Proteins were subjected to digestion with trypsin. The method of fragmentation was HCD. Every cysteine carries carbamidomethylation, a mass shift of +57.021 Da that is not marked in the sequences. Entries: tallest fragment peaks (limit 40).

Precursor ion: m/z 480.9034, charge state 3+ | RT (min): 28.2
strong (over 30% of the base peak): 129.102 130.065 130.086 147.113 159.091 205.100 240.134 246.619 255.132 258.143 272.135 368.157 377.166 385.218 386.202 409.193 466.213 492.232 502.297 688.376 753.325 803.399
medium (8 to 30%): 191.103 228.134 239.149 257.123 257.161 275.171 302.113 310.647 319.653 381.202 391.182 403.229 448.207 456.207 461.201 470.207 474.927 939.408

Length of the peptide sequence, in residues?
Residues: 11.

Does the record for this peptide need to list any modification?
Nope.

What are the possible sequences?
- RDHTQDWVQQK: 99%

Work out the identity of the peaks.
129.102 y1-H2O, 409.193 b3, 753.325 b6, 159.091 imm W, 377.166 b6++, 272.135 b2, 258.143 y2-NH3, 386.202 y3-NH3, 502.297 y4, 385.218 y3-H2O, 246.619 b4-H2O++, 205.100 b3++, 803.399 y6, 688.376 y5, 492.232 b4-H2O, 130.086 y1-NH3, 147.113 y1, 310.647 b5-H2O++, 470.207 b7++, 939.408 b7, 257.161 y2-H2O, 391.182 b3-H2O, 275.171 y2, 319.653 b5++, 302.113 internal-DW, 461.201 b7-H2O++, 257.123 internal-QQ, 381.202 a3, 228.134 internal-VQ, 403.229 y3

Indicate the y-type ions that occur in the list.
y1, y2, y3, y4, y5 and y6.

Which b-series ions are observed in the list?
b2, b3, b5, b6 and b7.

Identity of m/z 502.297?
m/z 502.297 is y4: the last 4 residues (VQQK), charge 1+.